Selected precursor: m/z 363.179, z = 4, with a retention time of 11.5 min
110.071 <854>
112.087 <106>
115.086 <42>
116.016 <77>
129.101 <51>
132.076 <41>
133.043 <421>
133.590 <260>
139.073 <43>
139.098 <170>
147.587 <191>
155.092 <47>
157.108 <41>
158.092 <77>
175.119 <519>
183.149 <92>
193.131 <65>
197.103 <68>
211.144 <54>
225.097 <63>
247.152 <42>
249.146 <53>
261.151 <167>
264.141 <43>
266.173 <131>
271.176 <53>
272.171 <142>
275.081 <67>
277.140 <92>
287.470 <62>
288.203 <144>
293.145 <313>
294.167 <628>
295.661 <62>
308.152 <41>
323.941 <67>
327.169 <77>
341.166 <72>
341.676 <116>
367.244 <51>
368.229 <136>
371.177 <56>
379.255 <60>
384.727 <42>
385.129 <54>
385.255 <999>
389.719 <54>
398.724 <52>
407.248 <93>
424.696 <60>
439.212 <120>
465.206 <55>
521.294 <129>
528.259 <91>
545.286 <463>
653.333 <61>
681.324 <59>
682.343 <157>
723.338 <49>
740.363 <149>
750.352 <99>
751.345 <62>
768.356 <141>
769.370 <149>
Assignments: y1 +R (175.119) | y2 +L (288.203) | y3 +P (385.255) | y3++ (193.131) | y4 +C[Carbamidomethyl] (545.286) | y5 +H (682.343) | y5++ (341.676) | y6 +S (769.370) | y7++ +C[Carbamidomethyl] (465.206) | b2 +RH (294.167) | b2++ (147.587) | b3 +L (407.248) | b4 +N (521.294) | b4++ (261.151) | b5 +C[Carbamidomethyl] (681.324) | b5++ (341.166) | b6 +S (768.356) | y1-H2O (157.108) | y1-NH3 (158.092) | y2-NH3 (271.176) | y3-H2O (367.244) | y3-NH3 (368.229) | y4-NH3 (528.259) | b2-NH3 (277.140) | b2-NH3++ (139.073) | b6-H2O (750.352) | a2 (266.173) | a3 (379.255) | a5 (653.333) | a6 (740.363) | int(PL-CO) (183.149) | int(SH-CO) (197.103) | int(PL) (211.144) | int(SH) (225.097) | int(NC[Carbamidomethyl]) (275.081) | int(C[Carbamidomethyl]PL) (371.177) | int(C[Carbamidomethyl]SH) (385.129) | imm. H (110.071) | imm. R-NH3 (112.087) | imm. C(cam) (133.043)
Best candidate: RHLNC[Carbamidomethyl]SHC[Carbamidomethyl]PLR, 99%
Modified residues: carbamidomethylation on C5 and carbamidomethylation on C8
Elemental formula: C58H96N24O16S2
Share of listed intensity explained: 78%
Bond coverage: 9 of 10
Precursor neutral mass: 1448.687 Da

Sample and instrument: Sample conditions: run type: standard. Ion dissociation was performed by HCD. Source: synthetic peptides.